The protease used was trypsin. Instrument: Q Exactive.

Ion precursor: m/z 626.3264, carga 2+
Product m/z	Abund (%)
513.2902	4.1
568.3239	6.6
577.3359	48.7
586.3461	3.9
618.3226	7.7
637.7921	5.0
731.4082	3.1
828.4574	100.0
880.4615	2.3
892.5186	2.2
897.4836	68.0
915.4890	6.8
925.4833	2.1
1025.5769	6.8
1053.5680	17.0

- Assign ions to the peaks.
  [(618.3226, "y5"), (731.4082, "y6"), (828.4574, "y7"), (897.4836, "y8-H3PO4"), (1025.5769, "y9-H3PO4"), (513.2902, "y9-H3PO4²⁺"), (892.5186, "b8-H3PO4"), (577.3359, "prec-H3PO4²⁺")]

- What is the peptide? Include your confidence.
  KKS(+79.97)PIINESR
Certainty: firm, 99%
Could also be: none found

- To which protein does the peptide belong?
  Serine/threonine-protein kinase PRP4 homolog (PRP4K, Q13523), residues 275 to 284.

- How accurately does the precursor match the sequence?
  m/z calculated: 626.3265. Resulting error: -0.1 ppm.

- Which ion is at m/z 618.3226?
  Peak m/z 618.3226 -> y5: the last 5 residues (INESR), charge 1+.